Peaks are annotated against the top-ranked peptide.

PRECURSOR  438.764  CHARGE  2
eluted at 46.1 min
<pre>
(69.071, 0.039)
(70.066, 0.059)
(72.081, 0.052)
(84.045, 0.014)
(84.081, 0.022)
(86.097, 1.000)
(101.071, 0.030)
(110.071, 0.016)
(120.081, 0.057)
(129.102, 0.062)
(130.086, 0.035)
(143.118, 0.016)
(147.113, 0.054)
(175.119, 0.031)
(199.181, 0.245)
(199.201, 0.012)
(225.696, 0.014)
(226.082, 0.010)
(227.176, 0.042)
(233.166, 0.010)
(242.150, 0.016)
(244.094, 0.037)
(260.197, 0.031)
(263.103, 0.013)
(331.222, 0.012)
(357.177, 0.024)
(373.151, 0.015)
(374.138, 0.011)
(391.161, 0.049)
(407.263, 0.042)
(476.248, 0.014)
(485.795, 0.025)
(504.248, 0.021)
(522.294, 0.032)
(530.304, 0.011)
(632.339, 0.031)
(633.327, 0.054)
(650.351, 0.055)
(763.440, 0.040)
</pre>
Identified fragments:
ion	m/z
y1+	147.113
y2+	260.197
y3+	407.263
y4+	522.294
y5+	650.351
y6+	763.440
b2+	227.176
y1-H2O+	129.102
y1-NH3+	130.086
y5-H2O+	632.339
y5-NH3+	633.327
a2+	199.181
internal LQ	242.150
internal QD	244.094
internal DF	263.103
internal LQD	357.177
internal QDF	391.161
internal LQDF	504.248
immonium Q-NH3	84.045
immonium K-NH3	84.081
immonium L/I	86.097
immonium Q	101.071
immonium F	120.081
ID: ILQDFLK (99%)
Chemical formula: C42H69N9O11; Calculated monoisotopic mass: 875.5117 Da; Bonds covered: 6 of 6; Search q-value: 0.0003; Measured neutral mass: 875.513 Da; Residues whose order the peaks leave open: none

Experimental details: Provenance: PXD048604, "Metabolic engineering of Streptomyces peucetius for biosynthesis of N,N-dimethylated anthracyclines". Sample from Streptomyces peucetius subsp. caesius. Digestion was done with trypsin. The spectra come from Q Exactive HF, and fragmentation was by HCD.